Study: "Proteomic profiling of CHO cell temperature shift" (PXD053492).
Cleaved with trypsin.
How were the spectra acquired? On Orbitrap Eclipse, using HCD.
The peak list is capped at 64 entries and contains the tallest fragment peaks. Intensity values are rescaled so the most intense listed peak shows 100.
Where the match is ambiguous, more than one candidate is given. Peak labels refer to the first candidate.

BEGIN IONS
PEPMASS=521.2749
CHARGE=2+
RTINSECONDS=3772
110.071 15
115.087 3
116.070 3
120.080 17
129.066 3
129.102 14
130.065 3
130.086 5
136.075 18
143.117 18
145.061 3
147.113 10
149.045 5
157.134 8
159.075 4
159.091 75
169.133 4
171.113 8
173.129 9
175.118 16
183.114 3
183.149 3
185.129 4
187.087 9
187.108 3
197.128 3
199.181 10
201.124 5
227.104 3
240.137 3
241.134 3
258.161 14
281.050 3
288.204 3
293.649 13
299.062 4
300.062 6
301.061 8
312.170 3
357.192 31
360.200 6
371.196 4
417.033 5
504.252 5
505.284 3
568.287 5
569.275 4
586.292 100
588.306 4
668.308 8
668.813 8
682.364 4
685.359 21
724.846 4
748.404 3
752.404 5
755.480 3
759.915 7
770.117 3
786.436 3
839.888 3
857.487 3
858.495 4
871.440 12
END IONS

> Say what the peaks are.
175.118 y1; 360.200 y3; 586.292 y5; 293.649 y5++; 685.359 y6; 871.440 y7; 171.113 b2; 357.192 b3; 682.364 b6; 568.287 y5-H2O; 569.275 y5-NH3; 143.117 a2; 169.133 internal VP-CO; 197.128 internal VP; 227.104 internal PE; 159.091 Imm-W

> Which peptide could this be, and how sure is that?
GLWVPEGQR
Confidence in the match: 0.99

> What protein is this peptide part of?
Chondroitin sulfate proteoglycan 4 (Cspg4, A0A9J7JMH9), residues 1713 to 1721 (not unique: other genes encoding it, 2).

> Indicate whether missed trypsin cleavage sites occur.
No missed sites.

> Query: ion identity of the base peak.
For m/z 586.292, the assignment is y5: the last 5 residues (PEGQR), charge 1+.

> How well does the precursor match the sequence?
That is an error of -4.9 ppm, since the calculated m/z is 521.2774.